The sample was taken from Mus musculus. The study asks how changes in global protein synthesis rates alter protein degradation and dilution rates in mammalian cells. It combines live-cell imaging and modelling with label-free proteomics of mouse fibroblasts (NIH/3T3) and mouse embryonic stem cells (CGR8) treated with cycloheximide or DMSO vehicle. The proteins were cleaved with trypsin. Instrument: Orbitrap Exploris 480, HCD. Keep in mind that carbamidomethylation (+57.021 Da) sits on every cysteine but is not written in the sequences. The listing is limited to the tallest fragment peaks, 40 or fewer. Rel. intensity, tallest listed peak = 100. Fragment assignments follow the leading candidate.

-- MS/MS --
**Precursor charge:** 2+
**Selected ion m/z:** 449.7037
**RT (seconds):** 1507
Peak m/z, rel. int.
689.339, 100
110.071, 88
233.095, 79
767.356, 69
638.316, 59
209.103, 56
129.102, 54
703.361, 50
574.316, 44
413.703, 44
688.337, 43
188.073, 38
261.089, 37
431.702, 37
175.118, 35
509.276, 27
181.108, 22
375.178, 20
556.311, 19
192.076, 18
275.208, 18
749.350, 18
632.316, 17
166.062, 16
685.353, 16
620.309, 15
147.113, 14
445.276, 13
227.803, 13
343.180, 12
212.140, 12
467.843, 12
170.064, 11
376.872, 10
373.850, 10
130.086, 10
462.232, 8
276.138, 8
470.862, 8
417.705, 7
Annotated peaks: [(147.11, "y1"), (275.21, "y2"), (509.28, "y4"), (638.32, "y5"), (767.36, "y6"), (261.09, "b2"), (129.10, "y1-H2O"), (130.09, "y1-NH3"), (445.28, "y4-CH4SO"), (574.32, "y5-CH4SO"), (620.31, "y5-H2O"), (703.36, "y6-CH4SO"), (749.35, "y6-H2O"), (375.18, "y6-H2O²⁺"), (233.10, "a2"), (417.71, "prec-CH4SO²⁺")]
Leading candidate: MEESM[Oxidation]KK - 99%
PTMs: oxidation on M5
Elemental formula: C35H63N9O14S2
Calculated monoisotopic mass: 897.3936 Da
Mass error: -0.8 ppm
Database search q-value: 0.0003
Species: Mus musculus
Neutral mass: 897.393 Da